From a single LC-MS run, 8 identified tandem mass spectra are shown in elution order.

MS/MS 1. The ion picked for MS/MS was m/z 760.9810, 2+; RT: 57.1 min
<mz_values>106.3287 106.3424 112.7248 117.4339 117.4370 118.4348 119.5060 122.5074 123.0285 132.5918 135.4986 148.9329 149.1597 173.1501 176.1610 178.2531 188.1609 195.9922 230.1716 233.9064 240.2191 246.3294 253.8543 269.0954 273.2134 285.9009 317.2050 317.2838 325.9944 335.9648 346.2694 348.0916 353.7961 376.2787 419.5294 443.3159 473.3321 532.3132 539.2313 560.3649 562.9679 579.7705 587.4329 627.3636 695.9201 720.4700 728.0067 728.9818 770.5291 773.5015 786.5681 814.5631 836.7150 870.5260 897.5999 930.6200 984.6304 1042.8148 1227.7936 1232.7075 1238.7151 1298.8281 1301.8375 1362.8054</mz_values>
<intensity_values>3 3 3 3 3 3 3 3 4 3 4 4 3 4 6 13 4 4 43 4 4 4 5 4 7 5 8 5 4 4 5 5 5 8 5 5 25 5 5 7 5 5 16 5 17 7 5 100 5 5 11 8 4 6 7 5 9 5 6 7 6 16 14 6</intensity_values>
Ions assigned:
376.2787  y1
473.3321  y2
560.3649  y3
587.4329  b1
814.5631  b3
870.5260  y6-CH4SO
897.5999  b4-CH4SO
984.6304  b5-CH4SO
786.5681  a3
728.9818  precursor-CH4SO(2+)
230.1716  whole tag
Rank 1: [+229.1629]-K[+229.1629]LNM[+15.9949]SPK[+229.1629] - probable, 90%
Modifications: a TMT 6/10/11-plex tag on the N-terminus, a TMT 6/10/11-plex tag on K1, oxidation on M4 and a TMT 6/10/11-plex tag on K7; Molecular formula: C59[13C]12H124N13[15N]3O17S; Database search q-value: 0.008; Neutral mass: 1519.947 Da

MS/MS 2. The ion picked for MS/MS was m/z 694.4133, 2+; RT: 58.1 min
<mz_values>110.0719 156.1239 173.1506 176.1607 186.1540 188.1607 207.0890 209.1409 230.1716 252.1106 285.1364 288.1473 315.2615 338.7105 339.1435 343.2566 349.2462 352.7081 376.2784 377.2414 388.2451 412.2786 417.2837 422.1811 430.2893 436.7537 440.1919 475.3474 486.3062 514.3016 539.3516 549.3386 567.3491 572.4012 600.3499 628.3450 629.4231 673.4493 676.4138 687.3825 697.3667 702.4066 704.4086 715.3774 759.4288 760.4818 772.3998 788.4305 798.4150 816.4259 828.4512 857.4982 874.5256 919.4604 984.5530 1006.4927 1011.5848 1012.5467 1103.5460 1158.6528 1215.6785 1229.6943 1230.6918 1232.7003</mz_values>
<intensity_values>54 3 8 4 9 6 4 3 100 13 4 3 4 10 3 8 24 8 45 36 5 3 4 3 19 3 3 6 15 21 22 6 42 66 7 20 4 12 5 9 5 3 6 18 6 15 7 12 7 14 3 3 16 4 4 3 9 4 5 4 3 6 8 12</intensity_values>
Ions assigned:
376.2784  y1
475.3474  y2
572.4012  y3
673.4493  y4
760.4818  y5
874.5256  y6
1011.5848  y7
377.2414  b1
514.3016  b2
628.3450  b3
715.3774  b4
816.4259  b5
1012.5467  b7
857.4982  y6-NH3
697.3667  b4-H2O
798.4150  b5-H2O
349.2462  a1
486.3062  a2
600.3499  a3
687.3825  a4
788.4305  a5
984.5530  a7
252.1106  int HN
339.1435  int HNS
440.1919  int HNST
110.0719  imm. H
230.1716  whole tag
Rank 1: [+229.1629]-FHNSTPVK[+229.1629] - confident, 99%
Modifications: a TMT 6/10/11-plex tag on the N-terminus and a TMT 6/10/11-plex tag on K8; Molecular formula: C58[13C]8H104N14[15N]2O16; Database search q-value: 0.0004; Neutral mass: 1386.812 Da

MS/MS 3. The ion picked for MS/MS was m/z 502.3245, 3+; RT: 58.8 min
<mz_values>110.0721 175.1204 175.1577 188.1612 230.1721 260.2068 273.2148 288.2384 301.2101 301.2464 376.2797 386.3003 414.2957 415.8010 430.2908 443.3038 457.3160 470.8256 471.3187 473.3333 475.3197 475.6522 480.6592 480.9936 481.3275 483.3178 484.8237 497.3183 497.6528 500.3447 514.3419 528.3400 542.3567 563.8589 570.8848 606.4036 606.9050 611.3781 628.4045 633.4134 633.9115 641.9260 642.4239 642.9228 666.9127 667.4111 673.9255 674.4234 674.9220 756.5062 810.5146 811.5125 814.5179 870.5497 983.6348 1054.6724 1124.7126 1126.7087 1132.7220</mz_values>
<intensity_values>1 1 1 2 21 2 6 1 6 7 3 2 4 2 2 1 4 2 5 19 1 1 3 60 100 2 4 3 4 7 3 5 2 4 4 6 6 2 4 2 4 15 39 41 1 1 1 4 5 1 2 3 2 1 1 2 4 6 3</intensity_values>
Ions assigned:
376.2797  y1
473.3333  y2
415.8010  y3(2+)
301.2101  b1
414.2957  b2
528.3400  b3
611.3781  b4-CH4SO
273.2148  a1
386.3003  a2
500.3447  a3
480.9936  precursor-CH4SO(3+)
230.1721  whole tag
481.3275  precursor-CH4SO(3+)+i
Rank 1: [+229.1629]-ALNM[+15.9949]K[+229.1629]PK[+229.1629] - probable, 90%
Modifications: a TMT 6/10/11-plex tag on the N-terminus, oxidation on M4, a TMT 6/10/11-plex tag on K5 and a TMT 6/10/11-plex tag on K7; Molecular formula: C59[13C]12H124N13[15N]3O16S; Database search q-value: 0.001; Neutral mass: 1503.952 Da

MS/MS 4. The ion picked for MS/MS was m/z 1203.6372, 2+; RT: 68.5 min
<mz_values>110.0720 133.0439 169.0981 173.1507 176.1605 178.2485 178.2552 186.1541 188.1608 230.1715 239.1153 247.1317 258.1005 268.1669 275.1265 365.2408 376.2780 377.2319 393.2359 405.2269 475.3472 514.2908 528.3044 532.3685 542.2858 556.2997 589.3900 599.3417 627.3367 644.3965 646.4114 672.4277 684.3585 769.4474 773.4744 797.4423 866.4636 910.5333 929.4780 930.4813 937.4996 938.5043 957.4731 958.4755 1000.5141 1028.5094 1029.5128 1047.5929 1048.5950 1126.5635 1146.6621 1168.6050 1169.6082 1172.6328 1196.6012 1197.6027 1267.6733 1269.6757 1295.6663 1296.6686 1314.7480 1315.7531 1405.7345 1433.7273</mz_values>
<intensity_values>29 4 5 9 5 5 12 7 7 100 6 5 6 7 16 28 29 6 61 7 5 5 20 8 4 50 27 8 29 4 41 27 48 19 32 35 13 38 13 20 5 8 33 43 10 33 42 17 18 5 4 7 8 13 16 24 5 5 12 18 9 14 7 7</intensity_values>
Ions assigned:
376.2780  y1
475.3472  y2
532.3685  y3
589.3900  y4
393.2359  b1
556.2997  b2
627.3367  b3
684.3585  b4
797.4423  b5
957.4731  b6
1028.5094  b7
1196.6012  b9
1295.6663  b10
672.4277  y5-CH4SO
773.4744  y6-CH4SO
910.5333  y7-CH4SO
1047.5929  y8-CH4SO
1146.6621  y9-CH4SO
1314.7480  y11-CH4SO
365.2408  a1
528.3044  a2
599.3417  a3
769.4474  a5
929.4780  a6
1000.5141  a7
1168.6050  a9
1267.6733  a10
169.0981  int AP
239.1153  int HT
247.1317  int HH-CO
268.1669  int PAV
275.1265  int HH
405.2269  int PAVH
542.2858  int PAVHH
110.0720  imm. H
133.0439  imm. C(cam)
230.1715  whole tag
1029.5128  b7+i
1048.5950  y8-CH4SO+i
1169.6082  a9+i
1197.6027  b9+i
1296.6686  b10+i
1315.7531  y11-CH4SO+i
Rank 1: [+229.1629]-YYAGLC[+57.0215]APAVHHTM[+15.9949]GGVK[+229.1629] - confident, 99%
Modifications: a TMT 6/10/11-plex tag on the N-terminus, carbamidomethylation on C6, oxidation on M14 and a TMT 6/10/11-plex tag on K18; Molecular formula: C102[13C]8H170N26[15N]2O28S2; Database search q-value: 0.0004; Neutral mass: 2405.260 Da

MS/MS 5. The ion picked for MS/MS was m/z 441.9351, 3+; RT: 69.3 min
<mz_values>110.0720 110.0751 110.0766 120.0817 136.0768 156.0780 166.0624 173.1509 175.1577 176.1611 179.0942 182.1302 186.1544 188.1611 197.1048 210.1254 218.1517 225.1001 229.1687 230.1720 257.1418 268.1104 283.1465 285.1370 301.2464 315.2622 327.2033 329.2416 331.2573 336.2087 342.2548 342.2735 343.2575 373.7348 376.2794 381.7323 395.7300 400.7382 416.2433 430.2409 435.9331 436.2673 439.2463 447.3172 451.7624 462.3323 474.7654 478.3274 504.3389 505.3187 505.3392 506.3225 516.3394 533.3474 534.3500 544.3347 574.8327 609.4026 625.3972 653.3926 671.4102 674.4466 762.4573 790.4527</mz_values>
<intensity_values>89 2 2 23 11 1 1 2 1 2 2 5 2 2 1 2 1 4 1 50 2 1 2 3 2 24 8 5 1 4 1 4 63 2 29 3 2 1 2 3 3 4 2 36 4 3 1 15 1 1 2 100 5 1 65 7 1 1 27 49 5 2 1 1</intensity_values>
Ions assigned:
376.2794  y1
447.3172  y2
534.3500  y3
671.4102  y4
336.2087  y4(2+)
343.2575  b1
506.3225  b2
653.3926  b3
790.4527  b4
395.7300  b4(2+)
439.2463  b5(2+)
474.7654  b6(2+)
516.3394  y3-H2O
327.2033  y4-H2O(2+)
400.7382  y5-H2O(2+)
430.2409  b5-H2O(2+)
315.2622  a1
478.3274  a2
625.3972  a3
762.4573  a4
435.9331  precursor-H2O(3+)
197.1048  int HS-CO
225.1001  int HS
257.1418  int FH-CO
285.1370  int FH
110.0720  imm. H
120.0817  imm. F
136.0768  imm. Y
230.1720  whole tag
436.2673  precursor-H2O(3+)+i
Rank 1: [+229.1629]-IYFHSAK[+229.1629] - confident, 99%
Modifications: a TMT 6/10/11-plex tag on the N-terminus and a TMT 6/10/11-plex tag on K7; Molecular formula: C58[13C]8H100N12[15N]2O14; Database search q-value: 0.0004; Neutral mass: 1322.783 Da

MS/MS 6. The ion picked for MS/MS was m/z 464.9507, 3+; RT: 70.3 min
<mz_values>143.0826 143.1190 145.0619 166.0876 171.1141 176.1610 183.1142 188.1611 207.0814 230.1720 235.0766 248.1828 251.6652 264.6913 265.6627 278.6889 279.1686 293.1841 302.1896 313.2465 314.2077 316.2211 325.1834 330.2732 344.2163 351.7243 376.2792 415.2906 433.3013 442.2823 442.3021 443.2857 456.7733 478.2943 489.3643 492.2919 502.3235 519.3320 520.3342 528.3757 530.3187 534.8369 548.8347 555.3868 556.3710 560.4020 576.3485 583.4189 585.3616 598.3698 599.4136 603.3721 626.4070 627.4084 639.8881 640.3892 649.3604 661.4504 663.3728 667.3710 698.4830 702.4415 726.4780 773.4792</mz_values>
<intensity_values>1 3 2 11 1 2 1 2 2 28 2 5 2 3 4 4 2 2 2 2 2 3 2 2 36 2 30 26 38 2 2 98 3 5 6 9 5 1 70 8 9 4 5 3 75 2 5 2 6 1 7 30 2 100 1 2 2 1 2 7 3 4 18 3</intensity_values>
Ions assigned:
376.2792  y1
433.3013  y2
520.3342  y3
667.3710  y4
344.2163  b1
443.2857  b2
556.3710  b3
627.4084  b4
726.4780  b5
502.3235  y3-H2O
251.6652  y3-H2O(2+)
603.3721  y4-CH4SO
649.3604  y4-H2O
325.1834  y4-H2O(2+)
702.4415  y5-CH4SO
773.4792  y6-CH4SO
316.2211  a1
415.2906  a2
528.3757  a3
599.4136  a4
698.4830  a5
143.1190  int AV-CO
145.0619  int SG
171.1141  int AV
207.0814  int M[+15.9949]S-CO
235.0766  int M[+15.9949]S
230.1720  whole tag
Rank 1: [+229.1629]-NVIAVM[+15.9949]SGK[+229.1629] - confident, 99%
Modifications: a TMT 6/10/11-plex tag on the N-terminus, oxidation on M6 and a TMT 6/10/11-plex tag on K9; Molecular formula: C55[13C]8H111N13[15N]2O17S; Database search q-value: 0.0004; Neutral mass: 1391.830 Da

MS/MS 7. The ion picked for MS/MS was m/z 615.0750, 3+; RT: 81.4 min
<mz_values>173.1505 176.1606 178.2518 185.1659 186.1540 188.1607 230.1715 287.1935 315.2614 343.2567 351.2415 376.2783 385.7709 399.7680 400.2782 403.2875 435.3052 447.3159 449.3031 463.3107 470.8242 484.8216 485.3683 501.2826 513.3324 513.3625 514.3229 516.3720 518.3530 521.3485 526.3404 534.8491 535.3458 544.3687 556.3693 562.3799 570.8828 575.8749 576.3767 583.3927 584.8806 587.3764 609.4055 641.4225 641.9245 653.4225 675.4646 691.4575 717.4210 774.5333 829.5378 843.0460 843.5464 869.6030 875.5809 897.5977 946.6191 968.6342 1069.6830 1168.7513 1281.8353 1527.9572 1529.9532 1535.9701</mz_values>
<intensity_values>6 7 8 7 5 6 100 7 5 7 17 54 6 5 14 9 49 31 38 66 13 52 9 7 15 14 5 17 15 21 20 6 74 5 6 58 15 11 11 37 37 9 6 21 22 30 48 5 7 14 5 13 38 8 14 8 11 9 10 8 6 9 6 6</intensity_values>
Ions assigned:
376.2783  y1
463.3107  y2
562.3799  y3
675.4646  y4
774.5333  y5
875.5809  y6
946.6191  y7
287.1935  b1
351.2415  b3(2+)
399.7680  b4(2+)
897.5977  b5
449.3031  b5(2+)
968.6342  b6
484.8216  b6(2+)
1069.6830  b7
535.3458  b7(2+)
1168.7513  b8
584.8806  b8(2+)
1281.8353  b9
641.4225  b9(2+)
544.3687  y3-H2O
526.3404  b7-H2O(2+)
575.8749  b8-H2O(2+)
869.6030  a5
609.4055  precursor-NH3(3+)
230.1715  whole tag
576.3767  b8-H2O(2+)+i
641.9245  b9(2+)+i
Rank 1: [+229.1629]-GK[+229.1629]GPVATVLVSK[+229.1629] - confident, 99%
Modifications: a TMT 6/10/11-plex tag on the N-terminus, a TMT 6/10/11-plex tag on K2 and a TMT 6/10/11-plex tag on K12; Molecular formula: C76[13C]12H154N17[15N]3O21; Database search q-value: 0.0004; Neutral mass: 1842.203 Da

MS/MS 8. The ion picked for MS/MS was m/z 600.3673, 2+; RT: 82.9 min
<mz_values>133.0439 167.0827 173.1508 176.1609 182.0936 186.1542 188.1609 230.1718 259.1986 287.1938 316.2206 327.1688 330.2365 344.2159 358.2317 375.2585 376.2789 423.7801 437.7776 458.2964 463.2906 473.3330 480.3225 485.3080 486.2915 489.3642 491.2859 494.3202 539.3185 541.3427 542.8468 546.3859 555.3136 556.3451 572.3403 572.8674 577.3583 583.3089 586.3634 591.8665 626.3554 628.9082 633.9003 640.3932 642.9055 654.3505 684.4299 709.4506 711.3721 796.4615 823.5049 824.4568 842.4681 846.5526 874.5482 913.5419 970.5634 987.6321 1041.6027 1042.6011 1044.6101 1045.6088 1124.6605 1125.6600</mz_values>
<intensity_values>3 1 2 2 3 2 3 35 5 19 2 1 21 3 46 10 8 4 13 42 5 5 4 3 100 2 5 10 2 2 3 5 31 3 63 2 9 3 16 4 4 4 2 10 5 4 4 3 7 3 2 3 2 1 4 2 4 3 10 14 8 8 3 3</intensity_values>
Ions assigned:
376.2789  y1
489.3642  y2
546.3859  y3
709.4506  y4
913.5419  y6
287.1938  b1
344.2159  b2
491.2859  b3
654.3505  b4
711.3721  b5
824.4568  b6
259.1986  a1
316.2206  a2
463.2906  a3
626.3554  a4
796.4615  a6
230.1718  whole tag
Rank 1: [+229.1629]-GGFYGLK[+229.1629] - probable, 90%
Modifications: a TMT 6/10/11-plex tag on the N-terminus and a TMT 6/10/11-plex tag on K7; Molecular formula: C52[13C]8H92N10[15N]2O13; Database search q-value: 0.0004; Neutral mass: 1198.720 Da

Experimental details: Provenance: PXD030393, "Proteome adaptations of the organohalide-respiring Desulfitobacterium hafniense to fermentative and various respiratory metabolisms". Sample source (organism): Desulfitobacterium hafniense DCB-2. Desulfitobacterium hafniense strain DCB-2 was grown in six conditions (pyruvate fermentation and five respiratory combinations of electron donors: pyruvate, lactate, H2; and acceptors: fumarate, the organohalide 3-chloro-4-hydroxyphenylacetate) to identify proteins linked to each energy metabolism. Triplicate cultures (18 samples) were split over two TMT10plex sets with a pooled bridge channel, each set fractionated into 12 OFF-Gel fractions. Sample details: strain: DCB-2; material: cells; extract: OFF-Gel peptide fraction; fraction: 12. The enzyme used for digestion was trypsin. Instrument = Orbitrap Fusion Lumos; fragmentation = HCD.